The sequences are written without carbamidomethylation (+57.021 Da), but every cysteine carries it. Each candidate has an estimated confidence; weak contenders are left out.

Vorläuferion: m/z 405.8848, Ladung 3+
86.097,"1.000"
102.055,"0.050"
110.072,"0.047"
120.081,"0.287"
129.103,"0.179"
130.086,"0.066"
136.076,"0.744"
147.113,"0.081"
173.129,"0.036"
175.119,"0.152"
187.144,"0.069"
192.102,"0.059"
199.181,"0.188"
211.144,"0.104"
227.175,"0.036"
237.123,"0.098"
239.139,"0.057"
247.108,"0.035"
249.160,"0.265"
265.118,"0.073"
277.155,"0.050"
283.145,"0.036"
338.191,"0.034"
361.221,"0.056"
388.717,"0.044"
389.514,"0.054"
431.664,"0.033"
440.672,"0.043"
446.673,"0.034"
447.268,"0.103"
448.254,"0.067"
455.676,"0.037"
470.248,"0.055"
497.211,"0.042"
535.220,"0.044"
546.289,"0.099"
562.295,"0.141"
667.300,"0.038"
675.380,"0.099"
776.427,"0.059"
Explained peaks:
ion	m/z
y(1) +K	147.113
y(4) +GSR	447.268
y(5) +D	562.295
y(6) +I	675.380
y(6)(2+)	338.191
y(7) +T	776.427
y(7)(2+)	388.717
y(8)(2+) +Y	470.248
b(2) +YI	277.155
y(1)-18	129.103
y(1)-17	130.086
a(2)	249.160
internal-YT-28	237.123
internal-YT-18	247.108
internal-YT	265.118
Imm-L/I	86.097
Imm-Y	136.076
Top candidate: YIYTIDGSRK
Probability: 0.99
Calculated mass: 1214.6295 Da; Intensity explained: 65%; Cleavages seen: 6 of 9; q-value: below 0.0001; Order not fixed by the main ion series: Y1-I2, G7-R9

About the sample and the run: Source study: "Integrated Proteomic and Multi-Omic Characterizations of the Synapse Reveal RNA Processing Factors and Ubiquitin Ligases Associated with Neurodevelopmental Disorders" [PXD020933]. Organisms in this study: Homo sapiens and Mus musculus. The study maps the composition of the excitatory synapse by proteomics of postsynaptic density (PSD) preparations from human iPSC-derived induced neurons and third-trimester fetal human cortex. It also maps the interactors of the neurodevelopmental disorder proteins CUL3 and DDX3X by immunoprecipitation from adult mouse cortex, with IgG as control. Experimental condition: strain: hiPSC-derived induced neurons; material: induced neurons; time: 3 weeks; extract: postsynaptic density fraction. Digestion of the proteins employed trypsin. The instrument was Q Exactive, and the fragmentation method was HCD.